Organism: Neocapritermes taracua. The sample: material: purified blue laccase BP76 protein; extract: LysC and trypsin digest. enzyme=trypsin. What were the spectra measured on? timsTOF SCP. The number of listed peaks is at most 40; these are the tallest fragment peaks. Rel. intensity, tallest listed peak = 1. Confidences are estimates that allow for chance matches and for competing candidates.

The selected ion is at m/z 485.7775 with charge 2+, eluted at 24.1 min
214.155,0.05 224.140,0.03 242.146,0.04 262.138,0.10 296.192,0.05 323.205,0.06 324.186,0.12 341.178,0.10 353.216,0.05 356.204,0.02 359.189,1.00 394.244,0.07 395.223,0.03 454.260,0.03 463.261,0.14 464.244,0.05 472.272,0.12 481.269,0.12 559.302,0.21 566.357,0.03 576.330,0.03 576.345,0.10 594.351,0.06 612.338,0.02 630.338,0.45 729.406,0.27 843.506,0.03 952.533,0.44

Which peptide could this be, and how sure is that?
#1 QLVASIPDK 0.99

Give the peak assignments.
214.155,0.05[a2] 224.140,0.03[b2-H2O] 242.146,0.04[b2] 262.138,0.10[y2] 296.192,0.05[?] 323.205,0.06[b3-H2O] 324.186,0.12[b3-NH3] 341.178,0.10[y3-H2O] 353.216,0.05[?] 356.204,0.02[y7-H2O++] 359.189,1.00[y3] 394.244,0.07[b4-H2O] 395.223,0.03[b4-NH3] 454.260,0.03[y4-H2O] 463.261,0.14[?] 464.244,0.05[?] 472.272,0.12[y4] 481.269,0.12[b5-H2O] 559.302,0.21[y5] 566.357,0.03[?] 576.330,0.03[?] 576.345,0.10[?] 594.351,0.06[b6-H2O] 612.338,0.02[?] 630.338,0.45[y6] 729.406,0.27[y7] 843.506,0.03[?] 952.533,0.44[?]

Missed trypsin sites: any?
No, none.

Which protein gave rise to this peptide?
Laccase BP76 (A0A0S3AND7), residues 412 to 420.

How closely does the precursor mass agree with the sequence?
theoretical_mz=485.7820; error=-9.3 ppm.